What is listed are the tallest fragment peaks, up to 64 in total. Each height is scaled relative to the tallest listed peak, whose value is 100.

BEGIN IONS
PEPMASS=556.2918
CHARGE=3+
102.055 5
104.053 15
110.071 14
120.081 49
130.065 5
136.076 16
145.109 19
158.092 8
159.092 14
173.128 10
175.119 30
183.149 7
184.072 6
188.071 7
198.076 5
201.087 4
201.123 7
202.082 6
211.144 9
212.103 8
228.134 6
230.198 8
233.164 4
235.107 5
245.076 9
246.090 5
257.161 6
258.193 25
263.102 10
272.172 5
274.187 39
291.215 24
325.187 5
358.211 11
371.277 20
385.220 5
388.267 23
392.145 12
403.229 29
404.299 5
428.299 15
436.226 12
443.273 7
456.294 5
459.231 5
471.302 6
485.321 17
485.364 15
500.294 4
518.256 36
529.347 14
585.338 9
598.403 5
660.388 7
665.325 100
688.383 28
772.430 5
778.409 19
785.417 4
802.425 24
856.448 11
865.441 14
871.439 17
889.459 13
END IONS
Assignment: [iTRAQ4plex]-LIGEMNSLFDEVR
Probability: 99%
Mass error: +1.1 ppm
Share of listed intensity explained: 67%
Bonds covered: 11 of 12
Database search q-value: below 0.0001
Measured neutral mass: 1665.854 Da
Residues the ladder does not order: E4-M5
Fragment annotation: imm. E (102.055), imm. M (104.053), imm. F (120.081), cleaved tag (145.109), y1-NH3 (158.092), int SL-CO (173.128), y1 (175.119), int NS-H2O (184.072), int SL (201.123), int NS (202.082), a1 (230.198), int FD-CO (235.107), int DE (245.076), int MN (246.090), y2-NH3 (257.161), b1 (258.193), int FD (263.102), y2 (274.187), b2 (371.277), y3-H2O (385.220), int FDE (392.145), y3 (403.229), b3 (428.299), y4 (518.256), a5 (660.388), y5 (665.325), b5 (688.383), y6 (778.409), b6 (802.425), y7 (865.441), b7-H2O (871.439), b7 (889.459)

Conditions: Material from Mus musculus was analysed. The sample: material: sperm; itraq mix: Cmtm4 knockout and wild type. Peptides were produced with trypsin as the protease. Acquired on Q Exactive.